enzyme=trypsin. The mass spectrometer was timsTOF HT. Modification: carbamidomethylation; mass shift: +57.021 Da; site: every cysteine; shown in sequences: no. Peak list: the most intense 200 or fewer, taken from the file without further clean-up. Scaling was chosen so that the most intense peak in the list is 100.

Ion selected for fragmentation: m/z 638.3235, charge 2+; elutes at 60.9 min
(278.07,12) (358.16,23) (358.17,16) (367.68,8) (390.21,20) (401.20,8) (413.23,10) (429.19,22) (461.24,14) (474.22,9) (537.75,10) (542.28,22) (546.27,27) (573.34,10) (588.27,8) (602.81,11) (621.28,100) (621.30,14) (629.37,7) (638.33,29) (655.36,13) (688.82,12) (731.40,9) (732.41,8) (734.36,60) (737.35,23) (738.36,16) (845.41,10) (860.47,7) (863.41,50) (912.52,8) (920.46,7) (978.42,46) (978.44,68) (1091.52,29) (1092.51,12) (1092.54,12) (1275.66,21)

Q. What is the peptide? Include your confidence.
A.
1. ALLDELCAQSR (high, 99%)

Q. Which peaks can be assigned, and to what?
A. 621.28 -> y5 | 978.44 -> y8 | 734.36 -> y6 | 863.41 -> y7 | 1091.52 -> y9 | 638.33 -> precursor(2+) | 546.27 -> y9(2+) | 542.28 -> b5 | 390.21 -> y3 | 461.24 -> y4 | 655.36 -> b6 | 602.81 -> y10(2+) | 413.23 -> b4 | 845.41 -> y7-H2O | 537.75 -> y9-NH3(2+) | 367.68 -> y6(2+)